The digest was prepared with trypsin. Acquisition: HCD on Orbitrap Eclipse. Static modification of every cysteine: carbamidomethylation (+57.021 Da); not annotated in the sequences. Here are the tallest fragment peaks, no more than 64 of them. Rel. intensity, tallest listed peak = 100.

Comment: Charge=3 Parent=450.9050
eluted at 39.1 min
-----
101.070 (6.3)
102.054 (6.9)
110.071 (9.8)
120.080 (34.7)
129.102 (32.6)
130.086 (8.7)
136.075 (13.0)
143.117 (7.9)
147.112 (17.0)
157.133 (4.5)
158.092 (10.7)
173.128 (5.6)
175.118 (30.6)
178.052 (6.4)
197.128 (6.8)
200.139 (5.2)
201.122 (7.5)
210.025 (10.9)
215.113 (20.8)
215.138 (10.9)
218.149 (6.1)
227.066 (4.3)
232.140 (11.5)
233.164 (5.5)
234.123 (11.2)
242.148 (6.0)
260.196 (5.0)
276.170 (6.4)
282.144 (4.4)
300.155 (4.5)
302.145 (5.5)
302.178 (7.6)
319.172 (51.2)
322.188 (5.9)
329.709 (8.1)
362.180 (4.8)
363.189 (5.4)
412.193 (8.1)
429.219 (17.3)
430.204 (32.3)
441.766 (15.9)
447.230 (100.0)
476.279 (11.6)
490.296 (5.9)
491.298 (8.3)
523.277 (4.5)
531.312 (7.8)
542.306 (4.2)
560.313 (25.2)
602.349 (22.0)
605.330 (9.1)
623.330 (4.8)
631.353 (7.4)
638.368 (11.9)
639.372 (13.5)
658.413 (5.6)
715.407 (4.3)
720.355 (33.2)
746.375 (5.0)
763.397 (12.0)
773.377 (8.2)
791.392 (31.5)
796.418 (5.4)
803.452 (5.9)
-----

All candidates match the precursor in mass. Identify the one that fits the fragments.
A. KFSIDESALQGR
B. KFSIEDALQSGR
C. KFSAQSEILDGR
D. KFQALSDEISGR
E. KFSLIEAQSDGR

B.

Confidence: high, 99%
Matched peaks: y1 = 175.118 | y2 = 232.140 | y3 = 319.172 | y4 = 447.230 | y5 = 560.313 | y6 = 631.353 | y7 = 746.375 | b2 = 276.170 | b5 = 605.330 | b6 = 720.355 | b7 = 791.392 | y1-17 = 158.092 | y2-17 = 215.113 | y3-17 = 302.145 | y4-18 = 429.219 | y4-17 = 430.204 | y5-18 = 542.306 | b7-18 = 773.377 | a7 = 763.397 | int. SI-28 = 173.128 | int. SI = 201.122 | int. LQ = 242.148 | int. DAL = 300.155 | imm. Q = 101.070 | imm. E = 102.054 | imm. F = 120.080